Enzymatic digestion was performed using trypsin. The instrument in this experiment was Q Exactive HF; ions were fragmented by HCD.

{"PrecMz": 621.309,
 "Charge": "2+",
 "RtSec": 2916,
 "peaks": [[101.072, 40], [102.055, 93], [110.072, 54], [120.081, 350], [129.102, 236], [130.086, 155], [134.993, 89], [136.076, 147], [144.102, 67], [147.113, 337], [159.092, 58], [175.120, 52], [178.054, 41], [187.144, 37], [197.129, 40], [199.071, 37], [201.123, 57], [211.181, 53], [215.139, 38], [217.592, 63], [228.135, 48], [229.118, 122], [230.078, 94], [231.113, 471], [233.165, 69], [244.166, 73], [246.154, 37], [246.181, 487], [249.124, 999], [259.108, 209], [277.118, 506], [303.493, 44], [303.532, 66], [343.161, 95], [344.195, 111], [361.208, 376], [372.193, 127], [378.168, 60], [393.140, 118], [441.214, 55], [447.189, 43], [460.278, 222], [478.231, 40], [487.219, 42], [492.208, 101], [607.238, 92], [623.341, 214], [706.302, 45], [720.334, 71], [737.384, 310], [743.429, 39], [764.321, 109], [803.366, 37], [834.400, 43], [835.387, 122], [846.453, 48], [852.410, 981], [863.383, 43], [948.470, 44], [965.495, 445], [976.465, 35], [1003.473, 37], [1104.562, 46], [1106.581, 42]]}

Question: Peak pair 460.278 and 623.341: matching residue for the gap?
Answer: Observed 163.063, residue mass 163.063, matched to tyrosine (Y).

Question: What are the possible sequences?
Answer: EFIDNYVDVK
Posterior probability: 0.99

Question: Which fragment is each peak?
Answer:
m/z 102.06: a1
m/z 120.08: imm(F)
m/z 129.10: y1-H2O
m/z 130.09: y1-NH3
m/z 136.08: imm(Y)
m/z 147.11: y1
m/z 201.12: int(ID-CO)
m/z 229.12: int(ID)
m/z 230.08: int(DN)
m/z 246.18: y2
m/z 249.12: a2
m/z 259.11: b2-H2O
m/z 277.12: b2
m/z 343.16: int(IDN)
m/z 361.21: y3
m/z 372.19: b3-H2O
m/z 378.17: int(YVD)
m/z 393.14: int(DNY)
m/z 460.28: y4
m/z 487.22: b4-H2O
m/z 492.21: int(DNYV)
m/z 623.34: y5
m/z 737.38: y6
m/z 764.32: b6-H2O
m/z 834.40: y7-H2O
m/z 835.39: y7-NH3
m/z 852.41: y7
m/z 948.47: y8-NH3
m/z 965.50: y8